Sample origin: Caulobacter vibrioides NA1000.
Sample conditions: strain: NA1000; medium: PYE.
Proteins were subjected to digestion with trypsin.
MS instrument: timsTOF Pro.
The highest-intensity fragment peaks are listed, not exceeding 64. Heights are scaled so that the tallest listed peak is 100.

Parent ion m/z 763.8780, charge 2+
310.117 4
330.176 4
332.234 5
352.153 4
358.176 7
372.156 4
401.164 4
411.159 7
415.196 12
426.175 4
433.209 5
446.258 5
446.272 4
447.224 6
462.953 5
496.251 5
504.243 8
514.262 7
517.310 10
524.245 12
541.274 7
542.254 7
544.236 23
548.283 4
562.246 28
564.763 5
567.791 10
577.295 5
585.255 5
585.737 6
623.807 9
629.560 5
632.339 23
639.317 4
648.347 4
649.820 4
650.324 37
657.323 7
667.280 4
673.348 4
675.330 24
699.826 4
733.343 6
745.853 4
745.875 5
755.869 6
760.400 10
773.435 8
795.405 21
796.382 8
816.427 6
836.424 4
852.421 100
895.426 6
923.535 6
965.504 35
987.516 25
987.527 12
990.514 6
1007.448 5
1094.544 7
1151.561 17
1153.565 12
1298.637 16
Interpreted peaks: y(4) (446.272), y(5) +A (517.310), y(6) +D (632.339), y(7) +Y (795.405), y(8) +G (852.421), y(9) +L (965.504), y(10) +E (1094.544), y(11) +G (1151.561), y(12) +F (1298.637), y(12)++ (649.820), b(4) (433.209), b(5) +E (562.246), b(6) +L (675.330), b(8) +GY (895.426), b(3)-H2O (358.176), b(4)-H2O (415.196), b(5)-H2O (544.236), b(6)-H2O (657.323), int. FGEL (447.224)
Suggested sequence: EVFGELGYDAATVR, probability 0.99
Modified residues: none
Chemical formula: C68H103N17O23
Calculated monoisotopic mass: 1525.7413 Da
Intensity explained: 52%
Protein match: TetR-family transcriptional regulator (CCNA_00811, A0A0H3C7V1)
Position in protein: 36-49
Organism: Caulobacter vibrioides
Measured neutral mass: 1525.741 Da
Stretches of unproven order: E1-V2, A11-R14